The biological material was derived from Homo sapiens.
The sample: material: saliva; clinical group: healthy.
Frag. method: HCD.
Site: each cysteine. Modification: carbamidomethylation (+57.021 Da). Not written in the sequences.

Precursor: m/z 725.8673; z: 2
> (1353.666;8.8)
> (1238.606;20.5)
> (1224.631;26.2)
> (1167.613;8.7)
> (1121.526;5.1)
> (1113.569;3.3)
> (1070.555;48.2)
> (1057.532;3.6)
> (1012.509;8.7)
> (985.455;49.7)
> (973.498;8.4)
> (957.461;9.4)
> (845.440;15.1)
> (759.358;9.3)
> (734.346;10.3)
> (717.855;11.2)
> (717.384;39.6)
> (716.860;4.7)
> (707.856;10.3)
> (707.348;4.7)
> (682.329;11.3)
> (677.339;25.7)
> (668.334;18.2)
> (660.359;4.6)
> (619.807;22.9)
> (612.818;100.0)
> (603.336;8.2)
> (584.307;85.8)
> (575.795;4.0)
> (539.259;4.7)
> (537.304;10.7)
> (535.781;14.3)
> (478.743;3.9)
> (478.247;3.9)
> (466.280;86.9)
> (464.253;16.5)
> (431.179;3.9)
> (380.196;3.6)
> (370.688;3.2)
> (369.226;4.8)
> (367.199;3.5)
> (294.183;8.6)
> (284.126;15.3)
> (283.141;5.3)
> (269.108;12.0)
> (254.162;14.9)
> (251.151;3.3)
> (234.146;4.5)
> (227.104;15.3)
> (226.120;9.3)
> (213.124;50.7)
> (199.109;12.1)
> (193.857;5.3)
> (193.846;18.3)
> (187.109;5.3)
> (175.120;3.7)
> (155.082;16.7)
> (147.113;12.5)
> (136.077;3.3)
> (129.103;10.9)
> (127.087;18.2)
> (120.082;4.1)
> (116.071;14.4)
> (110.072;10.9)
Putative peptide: PQ(deam)GPPQQGGHPRPP
Certainty: very strong
PTMs: deamidation on Q2
Theoretical neutral mass: 1449.7113 Da
Intensity explained: 79%
Bond coverage: 13 of 13
Protein match: Salivary acidic proline-rich phosphoprotein 1/2 (PRH1, P02810)
Position in protein: 108-121
Organism: Homo sapiens
Fragment ions: 116.071: y1+, 213.124: y2+, 369.226: y3+, 466.280: y4+, 603.336: y5+, 660.359: y6+, 717.384: y7+, 845.440: y8+, 973.498: y9+, 1070.555: y10+, 535.781: y10++, 1167.613: y11+, 584.307: y11++, 1224.631: y12+, 612.818: y12++, 1353.666: y13+, 677.339: y13++, 227.104: b2+, 284.126: b3+, 734.346: b7+, 985.455: b10+, 1238.606: b12+, 619.807: b12++, 668.334: b13++, 478.743: y9-NH3++, 575.795: y11-NH3++, 199.109: a2+, 957.461: a10+, 716.860: parent-H2O++, 127.087: internal-GP-CO, 155.082: internal-GP, 226.120: internal-PQ, 254.162: internal-PR, 380.196: internal-GPPQ, 110.072: Imm-H